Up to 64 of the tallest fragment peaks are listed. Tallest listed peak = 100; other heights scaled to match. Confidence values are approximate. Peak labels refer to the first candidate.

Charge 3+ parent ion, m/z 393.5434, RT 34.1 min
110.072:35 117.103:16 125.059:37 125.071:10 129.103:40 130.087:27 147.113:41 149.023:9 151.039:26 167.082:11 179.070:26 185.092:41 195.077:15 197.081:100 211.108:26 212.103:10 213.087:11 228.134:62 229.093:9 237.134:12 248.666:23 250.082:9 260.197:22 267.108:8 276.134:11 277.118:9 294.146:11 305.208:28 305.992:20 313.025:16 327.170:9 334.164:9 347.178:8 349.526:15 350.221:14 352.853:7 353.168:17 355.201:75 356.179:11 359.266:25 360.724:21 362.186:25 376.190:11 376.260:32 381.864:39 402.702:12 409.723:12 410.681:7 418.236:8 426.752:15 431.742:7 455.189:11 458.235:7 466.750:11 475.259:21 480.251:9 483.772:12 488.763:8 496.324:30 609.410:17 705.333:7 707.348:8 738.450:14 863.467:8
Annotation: y1 at 147.113, y2 at 260.197, y3 at 359.266, y4 at 496.324, y4^2+ at 248.666, y5 at 609.410, y5^2+ at 305.208, y6 at 738.450, y7^2+ at 426.752, y8^2+ at 483.772, y9^3+ at 355.201, b2 at 213.087, b7^2+ at 410.681, y1-H2O at 129.103, y1-NH3 at 130.087, y7-NH3^2+ at 418.236, y8-NH3^2+ at 475.259, b2-H2O at 195.077, a2 at 185.092, internal-LHV at 350.221, internal-PNNQ[+0.9840] at 455.189, internal-PNNQ[+0.9840]LH at 705.333, Imm-H at 110.072
Candidates, best first:
* DPNNQ[+0.9840]LHVIK, strong
* DPNN[+0.9840]QLHVIK, very weak
Positional isomers that this scan does not fully resolve.
Chemical formula: C51H83N15O17; Calculated mass: 1177.6091 Da; Precursor error: -0.6 ppm; Measured neutral mass: 1177.608 Da; Residues whose order the peaks leave open: none

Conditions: Species of origin: Homo sapiens. For digestion, trypsin was used. Fragmentation was done with HCD.